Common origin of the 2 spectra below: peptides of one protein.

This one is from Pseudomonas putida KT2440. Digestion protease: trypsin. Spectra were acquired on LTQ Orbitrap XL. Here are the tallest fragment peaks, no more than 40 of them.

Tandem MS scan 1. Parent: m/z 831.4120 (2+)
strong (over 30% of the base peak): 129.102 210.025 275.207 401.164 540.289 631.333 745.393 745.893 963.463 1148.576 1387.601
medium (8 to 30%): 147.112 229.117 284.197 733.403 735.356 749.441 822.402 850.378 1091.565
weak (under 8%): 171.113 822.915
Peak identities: y1-H2O 129.102, b4 401.164, y2 275.207, y10 1148.576, b13 1387.601, y13 2+ isotope 745.893, y8 963.463, y11 2+ 631.333, y13 2+ 745.393, precursor-H2O 2+ 822.402, y1 147.112, y7 850.378, y6 735.356, y9 1091.565, int. DL 229.117, precursor-NH3 2+ 822.915, int. LG 171.113
Call: GDLDLGKLDSEEDKK (confidence 99%)

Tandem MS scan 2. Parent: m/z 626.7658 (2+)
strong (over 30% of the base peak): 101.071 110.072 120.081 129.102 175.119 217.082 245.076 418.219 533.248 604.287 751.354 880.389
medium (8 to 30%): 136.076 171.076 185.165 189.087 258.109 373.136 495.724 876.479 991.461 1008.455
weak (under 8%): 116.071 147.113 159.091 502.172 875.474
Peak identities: y6 751.354, y3 418.219, y5 604.287, a2 217.082, y7 880.389, immonium Q 101.071, immonium F 120.081, b2 245.076, y1 175.119, y4 533.248, y8-H2O 2+ 495.724, b3 373.136, int. EQ 258.109, y8 1008.455, immonium W 159.091, b4 502.172
Call: DEQEFADGWR (confidence 99%)

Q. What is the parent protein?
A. Chaperone protein HtpG (htpG, Q88FB9).

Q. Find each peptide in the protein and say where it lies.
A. DEQEFADGWR (186-195), GDLDLGKLDSEEDKK (492-506).

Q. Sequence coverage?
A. 4% of the protein: 25 of 634 residues.